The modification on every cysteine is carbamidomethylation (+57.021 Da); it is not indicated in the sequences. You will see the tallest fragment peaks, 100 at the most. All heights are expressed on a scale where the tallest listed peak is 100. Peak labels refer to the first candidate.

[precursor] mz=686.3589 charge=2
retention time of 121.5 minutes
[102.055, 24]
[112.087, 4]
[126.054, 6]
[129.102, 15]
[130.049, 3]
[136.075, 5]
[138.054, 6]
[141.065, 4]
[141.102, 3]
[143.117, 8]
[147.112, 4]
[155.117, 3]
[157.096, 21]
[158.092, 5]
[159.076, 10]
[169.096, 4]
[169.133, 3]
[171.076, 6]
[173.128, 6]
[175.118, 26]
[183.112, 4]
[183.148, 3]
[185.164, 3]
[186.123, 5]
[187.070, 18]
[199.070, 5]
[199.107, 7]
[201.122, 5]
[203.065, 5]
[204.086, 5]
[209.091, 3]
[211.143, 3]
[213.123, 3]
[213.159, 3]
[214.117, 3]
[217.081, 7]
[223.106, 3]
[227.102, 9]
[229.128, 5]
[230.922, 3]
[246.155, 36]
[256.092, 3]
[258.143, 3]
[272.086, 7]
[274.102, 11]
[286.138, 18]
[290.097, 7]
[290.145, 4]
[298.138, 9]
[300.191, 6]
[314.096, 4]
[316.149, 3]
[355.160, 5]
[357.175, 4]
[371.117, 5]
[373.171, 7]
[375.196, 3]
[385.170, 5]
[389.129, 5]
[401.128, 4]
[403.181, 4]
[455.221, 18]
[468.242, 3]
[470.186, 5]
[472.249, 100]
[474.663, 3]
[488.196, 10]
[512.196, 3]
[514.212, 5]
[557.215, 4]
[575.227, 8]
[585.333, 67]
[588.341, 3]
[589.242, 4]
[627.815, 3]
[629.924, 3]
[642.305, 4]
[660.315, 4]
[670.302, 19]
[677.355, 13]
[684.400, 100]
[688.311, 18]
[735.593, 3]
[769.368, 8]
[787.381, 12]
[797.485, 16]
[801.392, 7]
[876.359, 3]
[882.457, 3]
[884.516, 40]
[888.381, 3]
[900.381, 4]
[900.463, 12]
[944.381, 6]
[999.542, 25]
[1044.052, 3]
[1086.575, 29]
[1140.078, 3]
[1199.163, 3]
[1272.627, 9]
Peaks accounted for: 175.118 is y1, 246.155 is y2, 375.196 is y3, 472.249 is y4, 585.333 is y5, 684.400 is y6, 797.485 is y7, 884.516 is y8, 999.542 is y9, 1086.575 is y10, 1272.627 is y12, 157.096 is b2, 286.138 is b3, 373.171 is b4, 488.196 is b5, 575.227 is b6, 688.311 is b7, 787.381 is b8, 900.463 is b9, 158.092 is y1-NH3, 229.128 is y2-NH3, 455.221 is y4-NH3, 627.815 is y12-H2O++, 355.160 is b4-H2O, 470.186 is b5-H2O, 557.215 is b6-H2O, 670.302 is b7-H2O, 769.368 is b8-H2O, 882.457 is b9-H2O, 129.102 is a2, 258.143 is a3, 660.315 is a7, 677.355 is precursor-H2O++, 159.076 is int(GE-CO), 173.128 is int(SI-CO), 183.112 is int(SI-H2O), 183.148 is int(LP-CO), 185.164 is int(IV-CO), 187.070 is int(GE), 199.070 is int(ES-H2O), 199.107 is int(PE-CO), 201.122 is int(SI), 203.065 is int(SD), 209.091 is int(PE-H2O), 211.143 is int(LP), 213.159 is int(IV), 217.081 is int(ES), 227.102 is int(PE), 256.092 is int(GES-H2O), 272.086 is int(SDS-H2O), 274.102 is int(GES), 290.097 is int(SDS), 298.138 is int(PEA), 300.191 is int(SIV), 316.149 is int(DSI), 389.129 is int(GESD), 403.181 is int(SDSI), 102.055 is immonium E, 112.087 is immonium R-NH3
Rank 1: VGESDSIVLPEAR
Confidence: very high, 99%
Modifications: none
Calculated mass: 1370.7042 Da
Precursor error: -0.7 ppm
Share of listed intensity explained: 84%
Bond coverage: 12 of 12

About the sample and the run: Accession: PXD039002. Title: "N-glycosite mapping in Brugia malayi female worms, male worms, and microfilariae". Taxon: Brugia malayi. Sample conditions: material: whole worms; time: adult male; treatment: PNGase F deglycosylation in 18O water; extract: total tryptic peptides (no enrichment). Enzymatic digestion was performed using trypsin. The data come from Q Exactive.